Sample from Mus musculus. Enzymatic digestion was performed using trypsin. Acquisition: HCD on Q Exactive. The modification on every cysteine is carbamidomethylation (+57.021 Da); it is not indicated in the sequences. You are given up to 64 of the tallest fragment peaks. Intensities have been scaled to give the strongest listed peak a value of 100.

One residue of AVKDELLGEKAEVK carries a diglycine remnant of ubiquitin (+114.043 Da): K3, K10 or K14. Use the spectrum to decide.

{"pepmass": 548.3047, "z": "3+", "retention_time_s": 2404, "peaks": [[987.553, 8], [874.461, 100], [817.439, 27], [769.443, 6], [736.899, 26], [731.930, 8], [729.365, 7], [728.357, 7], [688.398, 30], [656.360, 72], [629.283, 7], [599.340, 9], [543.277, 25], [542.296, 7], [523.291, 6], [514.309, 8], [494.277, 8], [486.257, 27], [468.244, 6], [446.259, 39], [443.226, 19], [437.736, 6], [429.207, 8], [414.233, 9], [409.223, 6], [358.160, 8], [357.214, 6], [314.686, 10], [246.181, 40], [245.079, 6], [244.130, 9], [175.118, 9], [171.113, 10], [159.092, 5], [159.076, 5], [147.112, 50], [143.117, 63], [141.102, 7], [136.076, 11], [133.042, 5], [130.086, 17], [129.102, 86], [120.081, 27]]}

Localization to K10 is in line with y1 at 147.112, y2 at 246.181 and y4 at 446.259; localization to K14 is not. K10 accounts for b6 at 656.360, y5 at 688.398 and y7 at 874.461, which K3 cannot do. The site is K10, that is, AVKDELLGEK(gg)AEVK.

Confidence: 99%
Fragment assignments: 147.112 is y1 +K | 246.181 is y2 +V | 446.259 is y4 +AE | 688.398 is y5 +K(gg) | 817.439 is y6 +E | 409.223 is y6++ | 874.461 is y7 +G | 437.736 is y7++ | 987.553 is y8 +L | 494.277 is y8++ | 736.899 is y12++ | 171.113 is b2 +AV | 414.233 is b4 +KD | 543.277 is b5 +E | 656.360 is b6 +L | 769.443 is b7 +L | 129.102 is y1-H2O | 130.086 is y1-NH3 | 357.214 is y3-H2O | 141.102 is b3-H2O++ | 143.117 is a2 | 542.296 is precursor-H2O+++ | 244.130 is int KD | 358.160 is int DEL | 429.207 is int GEK(gg) | 443.226 is int EK(gg)A | 486.257 is int KDEL